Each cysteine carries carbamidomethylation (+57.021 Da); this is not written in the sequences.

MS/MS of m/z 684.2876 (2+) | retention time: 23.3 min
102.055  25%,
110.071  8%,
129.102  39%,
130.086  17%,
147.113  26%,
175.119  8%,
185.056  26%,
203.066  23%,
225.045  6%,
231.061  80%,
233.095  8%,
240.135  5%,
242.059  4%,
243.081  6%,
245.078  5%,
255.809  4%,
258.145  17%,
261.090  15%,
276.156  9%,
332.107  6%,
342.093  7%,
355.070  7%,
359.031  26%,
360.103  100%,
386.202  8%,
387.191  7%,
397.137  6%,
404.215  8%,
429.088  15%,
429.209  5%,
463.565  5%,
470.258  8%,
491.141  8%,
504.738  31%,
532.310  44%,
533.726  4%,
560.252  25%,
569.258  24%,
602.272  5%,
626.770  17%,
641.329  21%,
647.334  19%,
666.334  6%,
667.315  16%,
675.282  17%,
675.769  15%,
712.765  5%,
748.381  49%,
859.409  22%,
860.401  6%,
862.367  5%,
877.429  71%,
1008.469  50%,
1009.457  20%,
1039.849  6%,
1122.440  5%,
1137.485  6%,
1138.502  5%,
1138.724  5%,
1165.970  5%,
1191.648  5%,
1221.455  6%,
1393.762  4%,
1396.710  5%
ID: DDEMETDKQEK
Confidence: 99%
Modifications: none
Chemical formula: C53H86N14O26S
Calculated monoisotopic mass: 1366.5558 Da
Explained intensity: 76%
Labelled peaks: y1 = 147.113, y2 = 276.156, y3 = 404.215, y4 = 532.310, y5 = 647.334, y6 = 748.381, y7 = 877.429, y8 = 1008.469, y8++ = 504.738, y9++ = 569.258, y10++ = 626.770, b2 = 231.061, b3 = 360.103, b4 = 491.141, b10 = 1221.455, y1-H2O = 129.102, y1-NH3 = 130.086, y2-H2O = 258.145, y3-H2O = 386.202, y3-NH3 = 387.191, y7-H2O = 859.409, y7-NH3 = 860.401, y9-H2O++ = 560.252, b3-H2O = 342.093, a2 = 203.066, a3 = 332.107, p-H2O++ = 675.282, p-NH3++ = 675.769, internal EM-CO = 233.095, internal EM-H2O = 243.081, internal DE = 245.078, internal EM = 261.090, E immonium = 102.055

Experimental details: In terms of species, the sample is from Homo sapiens. The sample: material: cell line; strain: KURAMOCHI. Peptides were produced with trypsin as the protease. Fragmentation by HCD.